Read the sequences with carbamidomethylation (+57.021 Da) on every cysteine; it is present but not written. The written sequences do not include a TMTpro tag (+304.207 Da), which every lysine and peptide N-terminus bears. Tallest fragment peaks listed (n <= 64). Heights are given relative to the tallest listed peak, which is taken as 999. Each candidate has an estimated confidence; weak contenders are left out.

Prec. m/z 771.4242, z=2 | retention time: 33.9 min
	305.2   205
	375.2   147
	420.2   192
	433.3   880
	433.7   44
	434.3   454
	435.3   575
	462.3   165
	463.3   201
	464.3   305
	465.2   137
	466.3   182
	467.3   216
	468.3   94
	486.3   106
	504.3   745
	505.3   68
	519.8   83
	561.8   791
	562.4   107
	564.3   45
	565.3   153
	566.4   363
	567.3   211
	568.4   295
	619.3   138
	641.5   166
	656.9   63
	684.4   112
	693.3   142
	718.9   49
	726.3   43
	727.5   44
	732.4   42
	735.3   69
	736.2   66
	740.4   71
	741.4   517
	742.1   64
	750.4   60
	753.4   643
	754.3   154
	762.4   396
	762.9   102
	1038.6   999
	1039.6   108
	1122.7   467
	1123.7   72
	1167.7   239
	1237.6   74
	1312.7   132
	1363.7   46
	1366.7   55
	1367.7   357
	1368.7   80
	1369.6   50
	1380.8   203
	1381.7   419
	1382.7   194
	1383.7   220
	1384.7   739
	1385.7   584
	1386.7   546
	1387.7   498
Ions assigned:
* 375.2 = y3 +AER
* 504.3 = y4 +E
* 619.3 = y5 +D
* 1122.7 = y7 +AK
* 561.8 = y7^2+
* 420.2 = b1 +D
* 1038.6 = b4 +AKD
* 519.8 = b4^2+
* 1167.7 = b5 +E
* 1367.7 = b7 +AE
* 684.4 = b7^2+
* 486.3 = y4-H2O
* 463.3 = a2
* 762.4 = parent-H2O^2+
* 505.3 = y4 isotope
* 1039.6 = b4 isotope
* 1123.7 = y7 isotope
* 1368.7 = b7 isotope
Rank 1: DAKDEAER (99%)
PTMs: only the fixed ones | Cleavages seen: 5 of 7 | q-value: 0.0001 | Source protein: phospholipase C (KY5_5660, A0A291QGJ5) | Location: 280-287 | Organism: Streptomyces formicae | Precursor neutral mass: 1540.834 Da | Order not fixed by the main ion series: A2-K3, A6-E7

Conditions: Sample: Streptomyces formicae. Peptides were produced with trypsin as the protease. For these measurements the instrument was Orbitrap Eclipse and fragmentation was done by CID. Fragment m/z values are accurate only to about 0.5.